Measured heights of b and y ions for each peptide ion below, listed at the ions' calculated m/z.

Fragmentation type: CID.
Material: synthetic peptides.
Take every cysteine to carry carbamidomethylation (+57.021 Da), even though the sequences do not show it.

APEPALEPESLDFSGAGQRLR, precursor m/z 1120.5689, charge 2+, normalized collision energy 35
395.193  1.00 <b(4)>
572.363  2.00 <y(4)>
579.314  4.00 <b(6)>
610.331  1.00 <y(11)^2>
629.384  2.00 <y(5)>
653.847  3.00 <y(12)^2>
700.421  3.00 <y(6)>
708.356  12.00 <b(7)>
718.368  2.00 <y(13)^2>
757.443  2.00 <y(7)>
766.894  17.00 <y(14)^2>
805.409  2.00 <b(8)>
831.416  3.00 <y(15)^2>
844.475  3.00 <y(8)>
887.958  3.00 <y(16)^2>
923.476  3.00 <y(17)^2>
934.452  6.00 <b(9)>
972.003  89.99 <y(18)^2>
976.971  2.00 <b(19)^2>
991.543  100.00 <y(9)>
1021.484  3.00 <b(10)>
1033.513  3.00 <b(20)^2>
1036.524  23.00 <y(19)^2>
1085.050  12.00 <y(20)^2>
1106.570  9.00 <y(10)>
1134.568  4.00 <b(11)>
1219.654  4.00 <y(11)>
1249.595  45.00 <b(12)>
1306.686  13.00 <y(12)>
1435.729  3.00 <y(13)>
1532.782  23.00 <y(14)>
1661.824  1.00 <y(15)>
1952.935  2.00 <b(19)>

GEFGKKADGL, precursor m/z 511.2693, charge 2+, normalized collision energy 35
187.071  5.00 <b(2)>
189.123  2.00 <y(2)>
316.192  1.00 <y(6)^2>
324.179  3.00 <b(6)^2>
334.140  2.00 <b(3)>
344.703  2.00 <y(7)^2>
391.161  1.00 <b(4)>
417.211  14.00 <b(8)^2>
418.237  100.00 <y(8)^2>
445.722  3.00 <b(9)^2>
482.759  3.00 <y(9)^2>
503.282  6.00 <y(5)>
631.377  4.00 <y(6)>
647.351  6.00 <b(6)>
688.399  18.99 <y(7)>
718.388  3.00 <b(7)>
833.415  4.00 <b(8)>
835.467  12.00 <y(8)>

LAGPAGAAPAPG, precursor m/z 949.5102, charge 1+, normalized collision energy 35
341.182  2.00 <y(4)>
410.240  2.00 <b(5)>
412.219  6.00 <y(5)>
467.261  3.00 <b(6)>
538.298  14.00 <b(7)>
540.278  3.00 <y(7)>
609.336  81.98 <b(8)>
706.388  6.00 <b(9)>
708.367  8.00 <y(9)>
765.389  31.01 <y(10)>
777.425  100.00 <b(10)>
836.426  2.00 <y(11)>
874.478  5.00 <b(11)>

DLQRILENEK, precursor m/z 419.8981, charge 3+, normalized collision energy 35
229.118  14.00 <b(2)>
257.143  2.00 <b(4)^2>
313.685  9.00 <b(5)^2>
316.666  4.00 <y(5)^2>
357.177  3.00 <b(3)>
370.227  13.00 <b(6)^2>
373.208  2.00 <y(6)^2>
390.198  4.00 <y(3)>
434.748  3.00 <b(7)^2>
451.259  15.00 <y(7)^2>
513.278  6.00 <b(4)>
515.288  100.00 <y(8)^2>
519.241  32.01 <y(4)>
556.291  2.00 <b(9)^2>
571.830  1.00 <y(9)^2>
626.362  10.00 <b(5)>
632.325  14.00 <y(5)>

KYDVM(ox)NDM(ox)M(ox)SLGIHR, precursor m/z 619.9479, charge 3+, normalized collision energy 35
292.166  3.12 <b(2)>
298.187  3.12 <y(5)^2>
312.178  18.75 <y(2)>
407.193  9.38 <b(3)>
415.221  9.38 <y(7)^2>
425.262  12.50 <y(3)>
441.687  6.25 <b(7)^2>
482.283  100.00 <y(4)>
488.739  37.50 <y(8)^2>
506.261  18.75 <b(4)>
515.204  12.50 <b(8)^2>
546.252  9.38 <y(9)^2>
588.722  6.25 <b(9)^2>
595.367  34.38 <y(5)>
603.274  15.62 <y(10)^2>
632.238  6.25 <b(10)^2>
653.296  9.38 <b(5)>
676.791  15.62 <y(11)^2>
682.399  40.62 <y(6)>
688.780  3.12 <b(11)^2>
717.291  9.38 <b(12)^2>
726.326  15.62 <y(12)^2>
767.339  6.25 <b(6)>
783.839  31.25 <y(13)^2>
829.435  15.62 <y(7)>
842.362  25.00 <b(14)^2>
865.371  90.62 <y(14)^2>
882.366  25.00 <b(7)>
976.470  3.12 <y(8)>
1029.402  9.38 <b(8)>

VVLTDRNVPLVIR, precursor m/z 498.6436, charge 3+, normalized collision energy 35
175.119  2.00 <y(1)>
199.144  12.00 <b(2)>
288.203  2.00 <y(2)>
299.208  37.99 <y(5)^2>
312.228  3.00 <b(3)>
348.742  1.00 <y(6)^2>
387.271  5.00 <y(3)>
399.727  6.00 <b(7)^2>
413.276  1.00 <b(4)>
449.261  37.99 <b(8)^2>
483.814  3.00 <y(8)^2>
541.327  5.00 <y(9)^2>
554.330  2.00 <b(10)^2>
591.851  13.00 <y(10)^2>
597.408  54.00 <y(5)>
603.864  2.00 <b(11)^2>
648.393  100.00 <y(11)^2>
660.406  2.00 <b(12)^2>
684.404  1.00 <b(6)>
697.928  7.00 <y(12)^2>
798.447  6.00 <b(7)>
897.515  13.00 <b(8)>

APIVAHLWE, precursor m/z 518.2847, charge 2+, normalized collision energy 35
148.060  4.00 <y(1)>
169.097  10.00 <b(2)>
282.181  16.00 <b(3)>
295.176  2.00 <b(6)^2>
334.140  29.00 <y(2)>
351.719  2.00 <b(7)^2>
381.250  18.01 <b(4)>
434.240  18.99 <y(7)^2>
444.758  83.98 <b(8)^2>
447.224  8.00 <y(3)>
452.287  8.00 <b(5)>
482.766  100.00 <y(8)^2>
584.283  12.00 <y(4)>
589.346  14.00 <b(6)>
655.320  42.99 <y(5)>
702.430  47.00 <b(7)>
754.388  58.01 <y(6)>
867.472  40.99 <y(7)>
888.509  49.00 <b(8)>
964.525  2.00 <y(8)>

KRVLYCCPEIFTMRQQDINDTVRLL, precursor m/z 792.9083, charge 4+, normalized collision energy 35
384.272  1.00 <b(3)>
401.287  2.00 <y(3)>
410.729  2.00 <b(6)^2>
490.744  15.00 <b(7)^2>
497.356  4.00 <b(4)>
500.355  4.00 <y(4)>
539.270  2.00 <b(8)^2>
601.403  15.00 <y(5)>
603.792  31.01 <b(9)^2>
618.977  2.00 <b(14)^3>
657.854  3.00 <y(11)^2>
660.419  42.99 <b(5)>
661.664  12.00 <b(15)^3>
698.033  2.00 <y(17)^3>
704.350  5.00 <b(16)^3>
716.430  9.00 <y(6)>
730.384  15.00 <y(18)^3>
733.868  18.01 <b(11)^2>
735.905  7.00 <y(12)^2>
742.692  25.00 <b(17)^3>
780.387  6.00 <b(18)^3>
784.392  7.00 <b(12)^2>
801.425  9.00 <y(13)^2>
818.401  7.00 <b(19)^3>
820.450  4.00 <b(6)>
830.473  18.99 <y(7)>
837.071  3.00 <y(20)^3>
849.912  2.00 <b(13)^2>
851.949  34.01 <y(14)^2>
856.743  3.00 <b(20)^3>
890.426  10.00 <b(21)^3>
891.426  5.00 <y(21)^3>
925.483  100.00 <y(15)^2>
927.962  3.00 <b(14)^2>
929.121  2.00 <y(22)^3>
943.557  10.00 <y(8)>
962.143  1.00 <y(23)^3>
975.482  3.00 <b(23)^3>
980.480  7.00 <b(7)>
982.025  54.00 <y(16)^2>
991.992  3.00 <b(15)^2>
1013.177  2.00 <b(24)^3>
1014.177  5.00 <y(24)^3>
1046.546  12.00 <y(17)^2>
1056.021  3.00 <b(16)^2>
1058.584  4.00 <y(9)>
1077.533  5.00 <b(8)>
1095.073  77.98 <y(18)^2>
1113.534  13.00 <b(17)^2>
1170.077  6.00 <b(18)^2>
1175.088  8.00 <y(19)^2>
1206.576  2.00 <b(9)>

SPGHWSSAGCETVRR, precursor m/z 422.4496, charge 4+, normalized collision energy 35
175.119  2.74 <y(1)>
185.092  4.11 <b(2)>
266.172  4.11 <y(4)^2>
274.141  2.74 <y(6)^3>
283.130  6.85 <b(5)^2>
293.148  2.74 <y(7)^3>
316.828  2.74 <y(8)^3>
326.646  6.85 <b(6)^2>
331.220  1.37 <y(2)>
345.838  4.11 <y(9)^3>
370.162  2.74 <b(7)^2>
374.849  2.74 <y(10)^3>
379.172  6.85 <b(4)>
405.680  5.48 <b(8)^2>
410.708  6.85 <y(6)^2>
436.875  4.11 <y(11)^3>
439.219  34.25 <y(7)^2>
474.738  27.39 <y(8)^2>
482.562  9.59 <y(12)^3>
501.569  100.00 <y(13)^3>
504.893  2.74 <b(14)^3>
514.206  15.06 <b(10)^2>
518.254  47.95 <y(9)^2>
533.920  97.27 <y(14)^3>
561.770  24.66 <y(10)^2>
565.252  1.37 <b(5)>
652.284  1.37 <b(6)>
654.809  15.06 <y(11)^2>